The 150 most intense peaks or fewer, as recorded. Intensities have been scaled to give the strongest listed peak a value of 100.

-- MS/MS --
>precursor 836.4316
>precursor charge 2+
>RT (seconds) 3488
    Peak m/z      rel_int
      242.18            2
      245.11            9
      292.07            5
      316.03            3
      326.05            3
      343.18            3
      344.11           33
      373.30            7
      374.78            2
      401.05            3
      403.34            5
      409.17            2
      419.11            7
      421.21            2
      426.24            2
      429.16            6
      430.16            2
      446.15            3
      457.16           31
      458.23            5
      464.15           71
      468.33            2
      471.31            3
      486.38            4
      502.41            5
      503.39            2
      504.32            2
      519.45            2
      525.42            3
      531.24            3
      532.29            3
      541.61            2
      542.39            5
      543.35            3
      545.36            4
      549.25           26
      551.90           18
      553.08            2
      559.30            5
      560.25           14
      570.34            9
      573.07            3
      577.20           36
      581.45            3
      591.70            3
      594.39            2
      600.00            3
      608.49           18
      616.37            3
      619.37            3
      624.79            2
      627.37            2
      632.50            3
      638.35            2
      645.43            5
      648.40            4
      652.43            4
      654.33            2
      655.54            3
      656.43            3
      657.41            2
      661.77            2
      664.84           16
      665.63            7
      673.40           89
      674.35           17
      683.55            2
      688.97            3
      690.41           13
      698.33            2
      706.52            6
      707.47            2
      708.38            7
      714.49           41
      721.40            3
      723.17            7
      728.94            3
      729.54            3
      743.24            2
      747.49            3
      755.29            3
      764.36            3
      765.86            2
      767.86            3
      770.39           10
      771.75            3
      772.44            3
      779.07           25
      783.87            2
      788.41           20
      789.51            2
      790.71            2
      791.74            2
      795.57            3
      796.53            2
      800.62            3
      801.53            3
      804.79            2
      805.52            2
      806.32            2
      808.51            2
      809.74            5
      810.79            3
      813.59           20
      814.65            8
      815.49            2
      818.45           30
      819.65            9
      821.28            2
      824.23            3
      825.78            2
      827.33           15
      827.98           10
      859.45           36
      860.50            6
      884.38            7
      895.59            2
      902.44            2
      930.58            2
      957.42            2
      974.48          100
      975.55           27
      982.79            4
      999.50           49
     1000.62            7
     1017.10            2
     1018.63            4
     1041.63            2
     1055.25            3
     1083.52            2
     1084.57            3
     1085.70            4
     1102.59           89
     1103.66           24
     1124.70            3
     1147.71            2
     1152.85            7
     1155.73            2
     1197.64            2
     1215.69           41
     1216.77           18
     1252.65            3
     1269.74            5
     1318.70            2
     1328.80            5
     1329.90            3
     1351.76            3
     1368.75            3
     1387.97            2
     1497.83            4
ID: DEVIIKDADGNVVER
Probability: 99%
Alternatives: none found
Mods: none; Molecular formula: C70H118N20O27; Error: +0.7 ppm; Backbone bonds with an ion: 14 of 14; From protein: Glutamine--fructose-6-phosphate aminotransferase [isomerizing] (glmS, P64227); Measured neutral mass: 1670.849 Da; Order taken from the database: none
Peaks accounted for: b(2) = 245.11, b(3) = 344.11, y(3) = 403.34, a(4) = 429.16, b(4) = 457.16, b(4) M+1 = 458.23, y(4) = 502.41, y(4) M+1 = 503.39, a(5) = 542.39, y(10)^2 = 551.90, b(5) = 570.34, y(11)^2 = 608.49, y(5) = 616.37, y(12)^2 = 664.84, y(6) = 673.40, y(6) M+1 = 674.35, b(6) = 698.33, y(13)^2 = 714.49, y(7)-H2O = 770.39, y(14)^2 = 779.07, y(7) = 788.41, y(7) M+1 = 789.51, b(7) = 813.59, b(7) M+1 = 814.65, precursor-H2O^2 = 827.33, y(8) = 859.45, y(8) M+1 = 860.50, y(9) = 974.48, y(9) M+1 = 975.55, b(9) = 999.50, b(9) M+1 = 1000.62, y(10)-H2O = 1084.57, y(10) = 1102.59, y(10) M+1 = 1103.66, y(11)-H2O = 1197.64, y(11) = 1215.69, y(11) M+1 = 1216.77, b(12)-NH3 = 1252.65, b(12) = 1269.74, y(12) = 1328.80, y(12) M+1 = 1329.90, b(13)-NH3 = 1351.76, b(13) = 1368.75, b(14) = 1497.83

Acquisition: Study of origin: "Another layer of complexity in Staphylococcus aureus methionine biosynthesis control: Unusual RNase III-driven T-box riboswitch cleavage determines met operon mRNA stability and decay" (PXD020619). Biological source: Staphylococcus aureus subsp. aureus str. Newman. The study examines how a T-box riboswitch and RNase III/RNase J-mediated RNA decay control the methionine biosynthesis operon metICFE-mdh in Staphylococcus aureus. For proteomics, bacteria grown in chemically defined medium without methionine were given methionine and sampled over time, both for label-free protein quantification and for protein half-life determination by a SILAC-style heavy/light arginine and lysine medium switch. Sample details: strain: Newman; material: cells; medium: chemically defined medium without methionine; treatment: methionine addition after methionine deprivation; dose: 10 mM methionine; time: 240 min after methionine addition; method: Orbitrap Elite, label-free. The proteins underwent trypsin digestion. Peptides were fragmented with CID. Fragment masses are of low resolution, good to about 0.5 m/z.